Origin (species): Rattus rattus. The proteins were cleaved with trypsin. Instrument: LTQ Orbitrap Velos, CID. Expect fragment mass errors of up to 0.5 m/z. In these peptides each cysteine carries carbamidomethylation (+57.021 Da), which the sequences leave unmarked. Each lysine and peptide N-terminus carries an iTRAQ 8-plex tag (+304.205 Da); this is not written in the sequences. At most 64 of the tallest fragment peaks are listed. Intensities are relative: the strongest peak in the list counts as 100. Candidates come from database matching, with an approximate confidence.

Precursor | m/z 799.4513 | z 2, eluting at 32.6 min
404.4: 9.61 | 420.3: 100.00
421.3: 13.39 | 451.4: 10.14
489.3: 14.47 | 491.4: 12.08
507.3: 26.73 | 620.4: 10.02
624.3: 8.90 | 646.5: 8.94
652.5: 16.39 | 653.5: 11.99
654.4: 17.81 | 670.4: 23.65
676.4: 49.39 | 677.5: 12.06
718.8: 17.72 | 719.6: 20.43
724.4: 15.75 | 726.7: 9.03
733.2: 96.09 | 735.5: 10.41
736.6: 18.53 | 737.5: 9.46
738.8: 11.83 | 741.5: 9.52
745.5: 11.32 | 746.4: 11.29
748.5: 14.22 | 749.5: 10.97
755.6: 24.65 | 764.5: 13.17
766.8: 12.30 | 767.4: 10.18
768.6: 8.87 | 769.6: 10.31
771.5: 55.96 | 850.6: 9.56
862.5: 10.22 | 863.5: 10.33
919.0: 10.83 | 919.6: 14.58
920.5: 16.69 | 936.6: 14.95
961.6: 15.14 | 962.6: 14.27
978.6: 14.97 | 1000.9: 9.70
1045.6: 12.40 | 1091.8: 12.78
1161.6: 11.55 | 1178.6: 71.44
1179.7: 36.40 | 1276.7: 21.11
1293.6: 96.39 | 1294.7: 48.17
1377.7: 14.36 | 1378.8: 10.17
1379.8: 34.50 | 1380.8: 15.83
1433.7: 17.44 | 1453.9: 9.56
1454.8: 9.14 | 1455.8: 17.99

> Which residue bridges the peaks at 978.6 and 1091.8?
The separation is 113.2, consistent with leucine or isoleucine (L/I) at residue mass 113.1.

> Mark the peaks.
y4 736.6, y5 850.6, y6 978.6, y7 1091.8, y8 1178.6, b1 420.3, b2 507.3, b3 620.4, b4 748.5, b5 862.5, b6 919.6, b7++ 676.4, b8++ 733.2, y8-NH3 1161.6, b2-H2O 489.3, b1 M+1 421.3, y4 M+1 737.5, y8 M+1 1179.7

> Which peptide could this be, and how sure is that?
DSLQNGKLD
Probability: 0.99

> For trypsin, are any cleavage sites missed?
Number missed: 1, directly after K7.